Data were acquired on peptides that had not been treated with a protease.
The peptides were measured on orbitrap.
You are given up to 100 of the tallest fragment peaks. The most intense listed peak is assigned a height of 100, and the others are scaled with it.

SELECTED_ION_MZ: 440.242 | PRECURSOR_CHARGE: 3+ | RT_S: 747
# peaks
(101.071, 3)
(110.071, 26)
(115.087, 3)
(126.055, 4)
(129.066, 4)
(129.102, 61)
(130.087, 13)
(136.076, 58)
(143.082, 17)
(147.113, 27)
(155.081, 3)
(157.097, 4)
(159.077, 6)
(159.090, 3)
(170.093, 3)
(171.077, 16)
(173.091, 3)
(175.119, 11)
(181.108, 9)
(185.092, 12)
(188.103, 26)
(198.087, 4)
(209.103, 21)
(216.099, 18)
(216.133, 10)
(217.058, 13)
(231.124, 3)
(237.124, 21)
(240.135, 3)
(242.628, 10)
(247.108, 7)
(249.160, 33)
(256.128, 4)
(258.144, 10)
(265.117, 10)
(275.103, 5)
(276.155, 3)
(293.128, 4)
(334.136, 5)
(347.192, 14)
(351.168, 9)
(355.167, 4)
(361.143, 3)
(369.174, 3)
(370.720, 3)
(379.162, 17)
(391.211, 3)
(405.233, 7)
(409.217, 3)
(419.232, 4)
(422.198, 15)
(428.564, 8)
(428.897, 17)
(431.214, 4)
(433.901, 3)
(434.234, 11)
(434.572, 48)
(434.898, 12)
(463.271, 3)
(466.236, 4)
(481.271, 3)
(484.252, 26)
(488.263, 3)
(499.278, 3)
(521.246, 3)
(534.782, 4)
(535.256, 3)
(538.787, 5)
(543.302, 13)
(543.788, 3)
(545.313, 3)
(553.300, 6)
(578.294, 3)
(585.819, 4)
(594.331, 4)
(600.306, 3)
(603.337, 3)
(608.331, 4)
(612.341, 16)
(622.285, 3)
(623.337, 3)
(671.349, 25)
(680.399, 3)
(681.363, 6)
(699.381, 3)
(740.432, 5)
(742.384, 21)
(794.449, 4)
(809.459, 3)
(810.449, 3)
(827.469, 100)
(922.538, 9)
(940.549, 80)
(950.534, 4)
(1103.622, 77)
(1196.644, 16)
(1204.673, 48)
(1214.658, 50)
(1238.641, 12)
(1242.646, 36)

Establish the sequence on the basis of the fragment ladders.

Precursor m/z 440.242, charge 3+, neutral mass 1317.704 Da.

y-ion ladder, read starting at the C-terminus, from H2O plus a proton (19.018):
y1 147.113: +128.095 = K
y2 276.155: +129.042 = E
y3 347.192: +71.037 = A
y4 484.252: +137.060 = H
y5 612.341: +128.089 = K
y6 740.432: +128.091 = K
y7 827.469: +87.037 = S
y8 940.549: +113.080 = L/I
y9 1103.622: +163.073 = Y
y10 1204.673: +101.051 = T
Beyond the last y ion, up to the whole peptide (MH+): 114.04 = N

b ions in order from the N-terminus, measured from a proton (1.007):
b2 216.099: +215.092 = a gap consistent with N + T, or Q + S
b3 379.162: +163.063 = Y

NTYISKKHAEK matches; calculated mass 1317.704 Da. Caveat: nothing in these steps tells L from I.

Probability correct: 0.99
Ion assignments:
110.071,immonium H
129.102,y1-H2O
130.087,y1-NH3
136.076,immonium Y
147.113,y1
181.108,int(HA-CO)
188.103,a2
198.087,b2-H2O
209.103,int(HA)
216.099,b2
216.133,int(SK)
237.124,int(TY-CO)
242.628,y4^2
247.108,int(TY-H2O)
258.144,y2-H2O
265.117,int(TY)
276.155,y2
347.192,y3
351.168,a3
370.720,y6^2
379.162,b3
405.233,y7-H2O^2
434.234,p-H2O^3
434.572,p-NH3^3
466.236,y4-H2O
484.252,y4
543.302,y9-H2O^2
578.294,b10-NH3^2
594.331,y5-H2O
612.341,y5
740.432,y6
809.459,y7-H2O
810.449,y7-NH3
827.469,y7
922.538,y8-H2O
940.549,y8
1103.622,y9
1204.673,y10